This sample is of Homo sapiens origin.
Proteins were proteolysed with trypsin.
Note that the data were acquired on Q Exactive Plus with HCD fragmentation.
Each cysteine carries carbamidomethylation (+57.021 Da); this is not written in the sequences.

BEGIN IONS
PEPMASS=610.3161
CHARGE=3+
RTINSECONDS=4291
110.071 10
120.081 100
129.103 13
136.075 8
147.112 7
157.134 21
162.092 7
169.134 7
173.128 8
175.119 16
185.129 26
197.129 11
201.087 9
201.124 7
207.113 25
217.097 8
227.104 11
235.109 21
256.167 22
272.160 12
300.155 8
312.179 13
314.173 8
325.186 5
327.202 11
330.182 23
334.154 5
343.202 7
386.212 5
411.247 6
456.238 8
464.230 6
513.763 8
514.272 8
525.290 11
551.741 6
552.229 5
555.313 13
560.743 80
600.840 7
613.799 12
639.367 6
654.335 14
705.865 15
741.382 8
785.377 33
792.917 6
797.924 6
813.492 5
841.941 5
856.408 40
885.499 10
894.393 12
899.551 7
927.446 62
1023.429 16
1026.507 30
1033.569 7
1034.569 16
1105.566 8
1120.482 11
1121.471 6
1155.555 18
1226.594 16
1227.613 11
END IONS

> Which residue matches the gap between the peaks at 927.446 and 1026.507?
Gap of 99.061 observed, consistent with residue mass 99.068 for valine (V).

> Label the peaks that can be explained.
175.119: y1
312.179: y2
411.247: y3
525.290: y4
654.335: y5
785.377: y6
856.408: y7
927.446: y8
464.230: y8++
1026.507: y9
513.763: y9++
1155.555: y10
1226.594: y11
613.799: y11++
705.865: y13++
741.382: y14++
797.924: y15++
235.109: b2
217.097: b2-H2O
330.182: b3-H2O
207.113: a2
157.134: LA-CO internal
173.128: SL-CO internal
185.129: LA internal
201.087: AE internal
201.124: SL internal
256.167: LAA internal
272.160: SLA internal
300.155: AEV internal
314.173: LAE internal
327.202: AALA internal
110.071: H immonium
120.081: F immonium

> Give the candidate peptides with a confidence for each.
FSLAALAEVAAMENVHR, almost certain, 99%

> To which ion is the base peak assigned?
m/z 120.081 = F immonium; the immonium ion of phenylalanine.

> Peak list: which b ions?
b2.

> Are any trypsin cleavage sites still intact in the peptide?
There are none.